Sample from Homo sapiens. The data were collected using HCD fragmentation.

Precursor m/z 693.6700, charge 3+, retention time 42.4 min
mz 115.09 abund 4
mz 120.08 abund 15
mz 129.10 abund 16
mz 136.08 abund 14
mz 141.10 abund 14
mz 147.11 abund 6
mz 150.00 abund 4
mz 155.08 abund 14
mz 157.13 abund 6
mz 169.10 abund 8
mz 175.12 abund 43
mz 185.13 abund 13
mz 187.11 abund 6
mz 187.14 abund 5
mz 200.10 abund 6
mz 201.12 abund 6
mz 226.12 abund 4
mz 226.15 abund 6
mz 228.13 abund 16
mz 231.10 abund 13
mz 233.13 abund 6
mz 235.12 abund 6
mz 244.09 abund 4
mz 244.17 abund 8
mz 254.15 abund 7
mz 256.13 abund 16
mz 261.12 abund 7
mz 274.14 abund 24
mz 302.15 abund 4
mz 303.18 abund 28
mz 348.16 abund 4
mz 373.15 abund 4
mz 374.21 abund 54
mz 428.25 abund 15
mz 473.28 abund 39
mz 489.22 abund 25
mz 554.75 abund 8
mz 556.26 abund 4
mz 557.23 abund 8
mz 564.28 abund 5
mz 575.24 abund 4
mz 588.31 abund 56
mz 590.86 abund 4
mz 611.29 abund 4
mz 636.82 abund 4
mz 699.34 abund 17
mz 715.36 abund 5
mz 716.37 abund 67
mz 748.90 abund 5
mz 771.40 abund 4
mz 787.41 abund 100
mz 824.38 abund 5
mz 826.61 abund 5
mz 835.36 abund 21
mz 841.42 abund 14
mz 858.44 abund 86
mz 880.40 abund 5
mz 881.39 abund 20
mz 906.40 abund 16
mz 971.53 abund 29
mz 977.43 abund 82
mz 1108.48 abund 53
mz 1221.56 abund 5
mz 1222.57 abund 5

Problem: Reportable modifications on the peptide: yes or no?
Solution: Negative.

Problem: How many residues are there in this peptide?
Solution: It contains 19 residues.

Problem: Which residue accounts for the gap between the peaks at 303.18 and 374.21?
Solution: For a gap of 71.03, the match is alanine (A), with residue mass 71.04.

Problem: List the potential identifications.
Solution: RDESSPYAAMLAAQDVAQR
Confidence in the match: very strong

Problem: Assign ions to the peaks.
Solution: y1 +R (175.12), y2 +Q (303.18), y3 +A (374.21), y4 +V (473.28), y5 +D (588.31), y6 +Q (716.37), y7 +A (787.41), y8 +A (858.44), y9 +L (971.53), b5 (575.24), b7 +PY (835.36), b8 +A (906.40), b9 +A (977.43), b9^2 (489.22), b10 +M (1108.48), b10^2 (554.75), b11 +L (1221.56), b11^2 (611.29), y6-NH3 (699.34), y8-NH3 (841.42), b5-H2O (557.23), b17-NH3^2 (880.40), int LA-CO (157.13), int LA (185.13), int AQ (200.10), int PY-CO (233.13), int QD (244.09), int PY (261.12), Imm-Y (136.08), b11+i (1222.57)

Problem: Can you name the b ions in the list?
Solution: b5, b7, b8, b9, b10 and b11.

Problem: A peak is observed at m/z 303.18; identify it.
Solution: m/z 303.18 is y2: the last 2 residues (QR), charge 1+.

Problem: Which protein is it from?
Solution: Small ribosomal subunit protein uS11 (RPS14, P62263), residues 66 to 84.